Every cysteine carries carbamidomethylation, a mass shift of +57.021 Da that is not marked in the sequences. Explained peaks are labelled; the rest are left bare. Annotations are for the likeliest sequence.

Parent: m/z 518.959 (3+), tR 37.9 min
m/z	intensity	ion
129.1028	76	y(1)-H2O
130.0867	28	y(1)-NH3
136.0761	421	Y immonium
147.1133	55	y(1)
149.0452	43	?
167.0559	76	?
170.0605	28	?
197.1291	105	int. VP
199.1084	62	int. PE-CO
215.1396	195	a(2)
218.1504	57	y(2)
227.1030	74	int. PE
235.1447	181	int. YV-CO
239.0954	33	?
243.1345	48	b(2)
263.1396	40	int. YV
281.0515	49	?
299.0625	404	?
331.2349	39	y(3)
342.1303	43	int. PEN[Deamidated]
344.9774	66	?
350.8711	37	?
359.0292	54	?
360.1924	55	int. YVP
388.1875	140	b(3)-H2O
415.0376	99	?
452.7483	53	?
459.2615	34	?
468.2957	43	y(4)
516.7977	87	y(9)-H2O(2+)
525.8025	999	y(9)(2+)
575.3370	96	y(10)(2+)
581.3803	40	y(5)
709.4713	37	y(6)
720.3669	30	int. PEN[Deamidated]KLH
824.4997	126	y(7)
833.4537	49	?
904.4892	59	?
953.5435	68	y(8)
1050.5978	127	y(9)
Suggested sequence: ELYVPEN[Deamidated]KLHLAK
Confidence in the match: 99%
Close rivals: none
Formula: C72H115N17O21
Share of listed intensity explained: 75%
Backbone bonds with an ion: 11 of 12
Protein: Bifunctional 3'-phosphoadenosine 5'-phosphosulfate synthase 1 (PAPSS1, O43252)
Protein positions: 236-248
Organism: Homo sapiens
Precursor neutral mass: 1553.855 Da

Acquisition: The sample originates from Homo sapiens. The protease here was trypsin. Fragmentation was done with HCD.